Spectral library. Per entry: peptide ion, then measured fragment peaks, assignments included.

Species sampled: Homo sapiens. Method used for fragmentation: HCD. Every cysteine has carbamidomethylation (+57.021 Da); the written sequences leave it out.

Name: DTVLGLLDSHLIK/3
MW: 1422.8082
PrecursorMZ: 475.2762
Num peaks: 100
101.072 4
102.056 16
110.072 21 Imm-H
111.055 5
120.066 59
120.081 40
126.055 19
129.066 8
129.103 18 y1-H2O
130.087 26 y1-NH3
136.076 7
141.102 6
143.118 80 int. LG-CO
144.066 80
147.113 38 y1
153.066 5
169.097 11
170.093 7
171.077 14
171.113 39 int. LG
173.129 16 int. TV-CO
175.119 6
183.113 7 int. TV-H2O
183.150 5
185.092 9
185.165 57 int. VL-CO
187.108 6
189.087 94 a2
199.072 49 b2-H2O
199.181 19 int. LL-CO
201.088 6
201.124 8 int. TV
213.087 10
213.160 22 int. VL
215.139 16
217.082 64 b2
225.098 9 int. SH
227.176 7 int. LL
229.119 6 int. LD
233.150 11
237.135 9
239.175 9
251.150 9 int. HL
260.197 17 y2
270.145 22
270.182 21 int. VLG
272.176 4
284.125 15
284.197 33 int. LGL
298.140 85 b3-H2O
299.190 6 y5++
302.150 5
316.149 19 b3
316.170 7
328.223 5
338.182 14 int. SHL
340.125 15 int. DSH
355.271 6 y3-H2O
373.281 14 y3
399.200 7
408.236 5
413.246 30 y7++
425.215 5
425.264 5
431.192 7
451.267 4 int. SHLI
453.210 35 int. LDSH
468.247 5 b5-H2O
469.788 13 y8++
470.237 5
488.250 7
498.299 24 y9++
510.339 11 y4
514.231 4
532.243 5
538.298 10
548.280 5
554.841 21 y10++
566.294 43
585.268 22
595.321 5
597.373 41 y5
601.334 4
603.278 29
623.316 9
647.378 4
679.379 23
694.386 5 y6-H2O
698.351 6
708.406 8
712.400 93 y6
716.363 25
736.399 28
807.477 6 y7-H2O
825.484 100 y7
849.484 25
938.567 14 y8
962.565 4
995.590 68 y9
1108.673 5 y10
Estimated confidence: 99%

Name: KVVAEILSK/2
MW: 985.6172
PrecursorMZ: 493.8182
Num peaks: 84
129.103 100 y1-H2O
130.087 8 y1-NH3
143.118 2 int. VA-CO
147.113 10 y1
171.113 7 int. VA
171.150 3 int. VV-CO
173.093 1 int. AE-CO
183.150 26
197.129 1
197.166 1
198.124 1
199.108 2
199.145 2 int. VV
199.181 1 int. IL-CO
200.176 2 a2
201.088 6 int. AE
201.123 1 int. LS
210.161 7 b2-H2O
211.145 9 b2-NH3
215.140 2 int. EI-CO
216.135 8 y2-H2O
227.176 2 int. IL
228.171 6 b2
234.146 22 y2
235.058 1
243.135 3 int. EI
260.198 1
270.182 2 int. VVA
286.178 1 y5-H2O++
292.203 2
299.245 2 a3
300.156 15 int. VAE
309.229 4 b3-H2O
310.210 3 b3-NH3
314.172 13 int. AEI
314.208 1 int. ILS
327.241 3 b3
329.219 3 y3-H2O
338.208 1 int. EIL-H2O
347.230 21 y3
356.219 1 int. EIL
368.219 2
369.178 2
371.230 1 y7-H2O++
383.193 1
385.246 6
395.229 1
398.279 1 b4
399.224 6 int. VVAE
399.264 1
413.241 18 int. VAEI
427.258 8 int. AEIL
437.283 1
442.308 1 y4-H2O
460.315 15 y4
467.288 1
481.305 3
482.255 3
484.316 2
485.306 8 precursor-NH3++
498.331 4
500.273 2
508.317 1
510.295 3 b5-NH3
512.310 6
514.287 1
526.326 9
571.348 2 y5-H2O
589.358 7 y5
595.344 2
612.412 2 a6
613.347 1
623.381 3 b6-NH3
625.394 2
640.405 7 b6
642.389 1 y6-H2O
660.395 24 y6
725.499 1 a7
741.454 3 y7-H2O
753.488 2 b7
759.464 63 y7
840.523 2 b8
858.533 24 y8
868.517 3
Estimated confidence: 99%